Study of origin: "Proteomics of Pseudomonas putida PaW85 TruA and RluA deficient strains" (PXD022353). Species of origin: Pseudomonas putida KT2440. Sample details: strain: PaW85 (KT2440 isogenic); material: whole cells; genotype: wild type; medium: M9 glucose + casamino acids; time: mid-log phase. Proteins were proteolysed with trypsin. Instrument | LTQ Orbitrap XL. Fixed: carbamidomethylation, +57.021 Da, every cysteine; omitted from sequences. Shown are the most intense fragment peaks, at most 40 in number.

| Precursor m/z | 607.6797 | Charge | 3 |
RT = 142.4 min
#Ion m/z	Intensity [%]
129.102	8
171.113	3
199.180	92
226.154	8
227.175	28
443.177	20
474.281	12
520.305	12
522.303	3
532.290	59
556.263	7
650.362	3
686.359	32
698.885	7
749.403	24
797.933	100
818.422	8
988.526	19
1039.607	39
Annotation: y3 474.281; y5 686.359; y8 1039.607; y8²⁺ 520.305; y11²⁺ 698.885; y12²⁺ 749.403; y13²⁺ 797.933; y13³⁺ 532.290; b2 227.175; a2 199.180; PK internal 226.154; PTDE internal 443.177; PTDEL internal 556.263
Possible peptides:
1. IIPTDELPKKPDWIR (prob. 90%)
Mods: none | Chemical formula: C85H137N21O23 | Calculated mass: 1820.0196 Da | Error: -1.3 ppm | Matched intensity: 91% | Source protein: Lipoyl synthase (lipA, Q88DM5) | Residues: 45-59 | Organism: Pseudomonas putida | Observed mass: 1820.017 Da | Order not shown by the fragments: D5-L7, P8-K10, P11-D12, W13-R15